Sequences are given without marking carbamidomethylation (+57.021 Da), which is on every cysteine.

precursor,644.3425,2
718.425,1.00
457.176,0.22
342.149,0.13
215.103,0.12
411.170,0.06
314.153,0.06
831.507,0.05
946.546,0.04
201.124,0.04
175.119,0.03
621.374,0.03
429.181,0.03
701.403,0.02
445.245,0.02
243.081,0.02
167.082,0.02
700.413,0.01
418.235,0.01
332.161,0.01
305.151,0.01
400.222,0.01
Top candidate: [-17.0265]-QMVDIPSFLVR (confidence 0.99)
Molecular formula: C59H94N14O16S
Calculated mass: 1286.6693 Da
Precursor mass error: +0.9 ppm
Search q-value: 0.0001
Species: Plasmodium falciparum
Fragment annotation: y1 at 175.119, int. VD at 215.103, b2 at 243.081, a3 at 314.153, int. PSF at 332.161, b3 at 342.149, a4 at 429.181, int. IPSF at 445.245, b4 at 457.176, y5 at 621.374, y6-H2O at 700.413, y6-NH3 at 701.403, y6 at 718.425, y7 at 831.507, y8 at 946.546

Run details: Biological source: Plasmodium falciparum 3D7. Conditions of this sample: strain: 3D7; material: schizont-stage parasites (saponin-lysed infected erythrocytes); treatment: vehicle (DMSO); time: 11 hours labelling, 34 to 45 hours post-invasion; medium: RPMI 1640 with Albumax II; extract: YnMyr-labelled proteins, neutravidin enriched. Digestion of the proteins employed trypsin. Recorded on Q Exactive.